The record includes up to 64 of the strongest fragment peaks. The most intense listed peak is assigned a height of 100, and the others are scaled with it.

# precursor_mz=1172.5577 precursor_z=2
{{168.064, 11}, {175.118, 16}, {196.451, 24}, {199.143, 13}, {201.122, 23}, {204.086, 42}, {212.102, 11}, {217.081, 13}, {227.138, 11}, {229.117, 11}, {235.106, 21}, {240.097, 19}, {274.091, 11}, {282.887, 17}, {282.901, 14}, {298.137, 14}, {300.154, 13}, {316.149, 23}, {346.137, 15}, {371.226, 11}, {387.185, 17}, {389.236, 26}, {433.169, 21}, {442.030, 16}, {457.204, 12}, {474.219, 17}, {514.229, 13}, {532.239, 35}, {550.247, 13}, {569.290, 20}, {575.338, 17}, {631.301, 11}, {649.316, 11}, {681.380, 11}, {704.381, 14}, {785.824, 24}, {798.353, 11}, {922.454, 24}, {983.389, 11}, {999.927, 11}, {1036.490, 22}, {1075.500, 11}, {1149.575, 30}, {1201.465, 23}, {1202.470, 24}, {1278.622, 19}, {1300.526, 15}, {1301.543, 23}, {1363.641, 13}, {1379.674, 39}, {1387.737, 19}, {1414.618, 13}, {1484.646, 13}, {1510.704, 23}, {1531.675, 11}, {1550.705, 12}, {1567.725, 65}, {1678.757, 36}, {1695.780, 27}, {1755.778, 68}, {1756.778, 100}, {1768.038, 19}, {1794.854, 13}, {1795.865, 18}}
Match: VSFSEVQGMTELNSMESVEIK
Estimated confidence: very high, 99%
Runners-up: none
PTMs: none; Formula: C99H162N24O37S2; Error: +1.5 ppm; Matched intensity: 38%; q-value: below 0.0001; Protein: E1 ubiquitin-activating enzyme (uba7, A0A671XK77); Position in protein: 202-222; Species: Sparus aurata; Measured neutral mass: 2343.101 Da
Peak labels:
y14 1567.725
y12 1379.674
y15-NH3 1678.757
b5-H2O 532.239
y10 1149.575
y15 1695.780
y3 389.236
y8 922.454
y13 1510.704
int. SEV 316.149
y9 1036.490
y11 1278.622
y16 M+1 1795.865
y5 575.338
int. SEV-H2O 298.137
y6 704.381
b5 550.247
y16 1794.854
y14-NH3 1550.705
b6 649.316
b6-H2O 631.301
y3-H2O 371.226

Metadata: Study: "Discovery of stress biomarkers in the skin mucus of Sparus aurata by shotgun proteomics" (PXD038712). The biological source of the sample is Sparus aurata. The sample: material: skin mucus; treatment: hypoxia. The proteins had been digested by trypsin. Instrument = Q Exactive.